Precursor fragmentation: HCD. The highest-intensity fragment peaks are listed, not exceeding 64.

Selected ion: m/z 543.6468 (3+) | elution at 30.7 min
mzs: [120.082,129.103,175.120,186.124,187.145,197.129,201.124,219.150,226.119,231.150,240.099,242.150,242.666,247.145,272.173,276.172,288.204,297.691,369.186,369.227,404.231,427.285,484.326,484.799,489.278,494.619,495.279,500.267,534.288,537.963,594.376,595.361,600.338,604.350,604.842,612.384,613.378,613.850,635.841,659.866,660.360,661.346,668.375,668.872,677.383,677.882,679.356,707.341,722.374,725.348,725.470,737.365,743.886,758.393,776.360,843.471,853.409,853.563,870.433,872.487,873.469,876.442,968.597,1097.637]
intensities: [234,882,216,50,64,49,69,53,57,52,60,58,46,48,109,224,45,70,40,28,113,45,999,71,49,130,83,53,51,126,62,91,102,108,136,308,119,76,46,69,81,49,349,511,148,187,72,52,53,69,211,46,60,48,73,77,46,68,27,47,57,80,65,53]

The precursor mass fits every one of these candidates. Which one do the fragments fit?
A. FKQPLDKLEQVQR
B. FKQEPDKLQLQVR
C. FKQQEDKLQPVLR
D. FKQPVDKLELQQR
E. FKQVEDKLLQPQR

C, peptide FKQQEDKLQPVLR. b and y ions matched: 4 for A, 4 for B, 15 for C, 5 for D and 4 for E.

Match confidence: 99%
Ion assignments: immonium F 120.082 | y1 175.120 | internal PV 197.129 | internal QP 226.119 | internal LQ 242.150 | y4^2 242.666 | b2 276.172 | y2 288.204 | b3 404.231 | y7^2 427.285 | y4 484.326 | y8^2 484.799 | y12^3 494.619 | b8-H2O^2 500.267 | prec-NH3^3 537.963 | y5-NH3 595.361 | y10-H2O^2 604.350 | y10-NH3^2 604.842 | y5 612.384 | y11-H2O^2 668.375 | y11-NH3^2 668.872 | y11^2 677.383 | y11^2 13C 677.882 | y6 725.470 | b6 776.360 | y7 853.563 | y8 968.597 | y9 1097.637